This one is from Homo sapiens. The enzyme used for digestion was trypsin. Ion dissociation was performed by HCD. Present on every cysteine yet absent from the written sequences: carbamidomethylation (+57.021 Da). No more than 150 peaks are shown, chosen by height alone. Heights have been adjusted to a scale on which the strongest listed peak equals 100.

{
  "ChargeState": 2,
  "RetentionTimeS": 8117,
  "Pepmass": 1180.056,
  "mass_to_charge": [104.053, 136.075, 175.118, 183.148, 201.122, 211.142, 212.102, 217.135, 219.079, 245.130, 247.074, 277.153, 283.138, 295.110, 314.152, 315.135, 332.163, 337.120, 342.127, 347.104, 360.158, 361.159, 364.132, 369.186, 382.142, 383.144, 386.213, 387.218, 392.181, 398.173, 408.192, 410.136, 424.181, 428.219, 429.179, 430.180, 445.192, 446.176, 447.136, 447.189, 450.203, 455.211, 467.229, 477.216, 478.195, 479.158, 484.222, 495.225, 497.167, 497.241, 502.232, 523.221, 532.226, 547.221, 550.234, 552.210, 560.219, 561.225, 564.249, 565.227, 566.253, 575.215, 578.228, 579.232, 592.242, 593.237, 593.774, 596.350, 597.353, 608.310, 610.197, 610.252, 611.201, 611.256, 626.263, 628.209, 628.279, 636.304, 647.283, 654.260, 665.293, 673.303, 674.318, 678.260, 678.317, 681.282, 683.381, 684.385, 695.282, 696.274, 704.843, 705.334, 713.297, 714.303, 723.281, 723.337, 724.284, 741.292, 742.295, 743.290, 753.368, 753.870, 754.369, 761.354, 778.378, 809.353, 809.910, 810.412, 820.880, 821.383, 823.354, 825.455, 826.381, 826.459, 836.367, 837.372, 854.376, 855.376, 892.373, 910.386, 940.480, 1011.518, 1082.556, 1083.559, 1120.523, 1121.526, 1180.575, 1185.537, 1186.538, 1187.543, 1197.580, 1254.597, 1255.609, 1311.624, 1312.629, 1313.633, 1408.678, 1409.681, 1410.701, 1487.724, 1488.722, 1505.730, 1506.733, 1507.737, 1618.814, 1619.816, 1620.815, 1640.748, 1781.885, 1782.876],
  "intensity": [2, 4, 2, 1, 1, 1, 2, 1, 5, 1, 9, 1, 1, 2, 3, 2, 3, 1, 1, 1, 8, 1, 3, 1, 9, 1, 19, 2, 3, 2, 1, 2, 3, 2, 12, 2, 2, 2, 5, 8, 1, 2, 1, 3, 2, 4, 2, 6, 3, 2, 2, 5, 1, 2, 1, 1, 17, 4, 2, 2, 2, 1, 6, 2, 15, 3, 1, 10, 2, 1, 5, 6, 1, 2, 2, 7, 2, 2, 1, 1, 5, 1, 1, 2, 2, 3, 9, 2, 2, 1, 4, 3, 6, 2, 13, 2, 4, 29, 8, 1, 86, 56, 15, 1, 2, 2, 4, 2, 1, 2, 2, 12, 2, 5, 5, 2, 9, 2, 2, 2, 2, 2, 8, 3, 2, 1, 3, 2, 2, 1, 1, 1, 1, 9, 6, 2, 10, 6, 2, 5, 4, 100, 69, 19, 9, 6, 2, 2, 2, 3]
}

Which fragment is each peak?
- y(1), 175.118
- y(4), 386.213
- y(6), 596.350
- y(7), 683.381
- y(9), 825.455
- y(10), 940.480
- y(11), 1011.518
- y(12), 1082.556
- y(13), 1197.580
- y(14), 1254.597
- y(15), 1311.624
- y(16), 1408.678
- y(16)²⁺, 704.843
- y(17), 1505.730
- y(17)²⁺, 753.368
- y(18), 1618.814
- y(18)²⁺, 809.910
- y(19), 1781.885
- b(2), 247.074
- b(3), 360.158
- b(4), 447.189
- b(5), 578.228
- b(6), 741.292
- b(7), 854.376
- y(4)-NH3, 369.186
- y(17)-H2O, 1487.724
- b(4)-H2O, 429.179
- b(5)-H2O, 560.219
- b(6)-H2O, 723.281
- b(7)-H2O, 836.367
- a(2), 219.079
- a(3), 332.163
- a(5), 550.234
- a(6), 713.297
- a(7), 826.381
- LP-CO internal, 183.148
- IS internal, 201.122
- LP internal, 211.142
- PGG internal, 212.102
- MI-CO internal, 217.135
- MI internal, 245.130
- YL internal, 277.153
- MY internal, 295.110
- SMY-H2O internal, 364.132
- SMY internal, 382.142
- MYL internal, 408.192
- PPGGD internal, 424.181
- ISMY internal, 495.225
- immonium M, 104.053
- immonium Y, 136.075
- b(3) isotope, 361.159
- SMY internal isotope, 383.144
- y(4) isotope, 387.218
- b(4)-H2O isotope, 430.180
- b(5)-H2O isotope, 561.225
- b(5) isotope, 579.232
- y(6) isotope, 597.353
- y(7) isotope, 684.385
- a(6) isotope, 714.303
- b(6)-H2O isotope, 724.284
- b(6) isotope, 742.295
- y(17)²⁺ isotope, 753.870
- y(17)²⁺ 2nd isotope, 754.369
- y(18)²⁺ isotope, 810.412
- y(9) isotope, 826.459
- b(7)-H2O isotope, 837.372
- b(7) isotope, 855.376
- y(12) isotope, 1083.559
- y(14) isotope, 1255.609
- y(15) isotope, 1312.629
- y(15) 2nd isotope, 1313.633
- y(16) isotope, 1409.681
- y(17)-H2O isotope, 1488.722
- y(17) isotope, 1506.733
- y(17) 2nd isotope, 1507.737
- y(18) isotope, 1619.816
- y(18) 2nd isotope, 1620.815
- y(19) isotope, 1782.876

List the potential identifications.
  DMISMYLPPGGDAADAASPLPGGR	0.99